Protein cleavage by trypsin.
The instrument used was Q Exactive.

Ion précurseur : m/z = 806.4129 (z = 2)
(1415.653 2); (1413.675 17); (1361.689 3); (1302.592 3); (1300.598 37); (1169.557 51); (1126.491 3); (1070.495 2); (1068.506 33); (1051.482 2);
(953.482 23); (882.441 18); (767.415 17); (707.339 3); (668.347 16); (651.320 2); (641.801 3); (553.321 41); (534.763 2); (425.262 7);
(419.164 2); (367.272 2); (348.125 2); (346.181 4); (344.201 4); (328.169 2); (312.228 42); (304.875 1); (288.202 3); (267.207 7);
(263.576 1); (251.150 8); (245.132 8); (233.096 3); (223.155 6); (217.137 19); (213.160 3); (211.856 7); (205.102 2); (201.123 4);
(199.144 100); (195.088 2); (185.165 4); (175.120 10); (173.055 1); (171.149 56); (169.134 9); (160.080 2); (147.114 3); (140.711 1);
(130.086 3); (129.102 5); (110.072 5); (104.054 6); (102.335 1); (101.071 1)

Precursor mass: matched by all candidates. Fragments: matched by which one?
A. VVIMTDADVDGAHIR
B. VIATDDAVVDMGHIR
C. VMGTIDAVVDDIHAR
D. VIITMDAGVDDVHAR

The answer is A, VVIMTDADVDGAHIR. How many b and y ions match? 16 for A, 4 for B, 1 for C and 2 for D.

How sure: very strong
Fragment assignments: 175.120 y(1), 288.202 y(2), 425.262 y(3), 553.321 y(5), 668.347 y(6), 767.415 y(7), 882.441 y(8), 953.482 y(9), 1068.506 y(10), 534.763 y(10)++, 1169.557 y(11), 1300.598 y(12), 1413.675 y(13), 707.339 y(13)++, 199.144 b(2), 312.228 b(3), 651.320 y(6)-NH3, 1051.482 y(10)-NH3, 641.801 y(12)-H2O++, 171.149 a(2), 173.055 int DG, 185.165 int VI-CO, 205.102 int MT-CO, 213.160 int VI, 217.137 int IM-CO, 223.155 int HI-CO, 233.096 int MT, 245.132 int IM, 251.150 int HI, 328.169 int IMT-H2O, 344.201 int VIM, 346.181 int IMT, 348.125 int MTD, 104.054 imm. M, 110.072 imm. H